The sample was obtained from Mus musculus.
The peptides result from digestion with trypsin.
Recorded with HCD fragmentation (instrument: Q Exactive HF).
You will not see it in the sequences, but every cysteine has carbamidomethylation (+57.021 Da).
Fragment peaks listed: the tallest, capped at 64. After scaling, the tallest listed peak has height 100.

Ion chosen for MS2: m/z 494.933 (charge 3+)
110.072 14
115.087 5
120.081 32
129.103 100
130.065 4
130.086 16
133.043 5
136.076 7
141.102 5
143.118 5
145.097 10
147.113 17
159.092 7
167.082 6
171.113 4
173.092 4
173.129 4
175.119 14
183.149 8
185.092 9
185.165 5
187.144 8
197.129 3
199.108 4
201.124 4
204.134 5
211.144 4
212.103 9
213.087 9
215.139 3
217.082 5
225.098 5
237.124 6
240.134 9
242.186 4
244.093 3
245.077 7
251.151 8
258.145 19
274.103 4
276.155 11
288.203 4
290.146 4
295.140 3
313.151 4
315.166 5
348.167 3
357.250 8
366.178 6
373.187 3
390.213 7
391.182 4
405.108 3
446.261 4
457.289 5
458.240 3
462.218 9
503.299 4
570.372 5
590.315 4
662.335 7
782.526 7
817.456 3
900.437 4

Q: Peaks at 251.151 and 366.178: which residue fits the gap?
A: Here the gap is 115.027, a match for aspartate (D) with its residue mass of 115.027.

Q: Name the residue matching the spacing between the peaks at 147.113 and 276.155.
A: The spacing comes out at 129.042. That corresponds to glutamate (E), residue mass 129.043.

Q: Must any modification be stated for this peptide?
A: Modifications to report: none.

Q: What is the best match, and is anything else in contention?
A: LHDLQTISEGLEK (firm, 99%)

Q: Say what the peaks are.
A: 110.072 -> H immonium, 129.103 -> y1-H2O, 130.086 -> y1-NH3, 147.113 -> y1, 240.134 -> b4^2, 251.151 -> b2, 258.145 -> y2-H2O, 274.103 -> SEG internal, 276.155 -> y2, 348.167 -> b3-H2O, 366.178 -> b3, 446.261 -> y4, 662.335 -> y6

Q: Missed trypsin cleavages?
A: None.

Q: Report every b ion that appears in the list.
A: b2, b3 and b4.

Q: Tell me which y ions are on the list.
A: y1, y2, y4 and y6.

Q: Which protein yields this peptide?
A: Dynein, axonemal, heavy chain 10 (Dnah10, D3YYQ8), residues 1657 to 1669.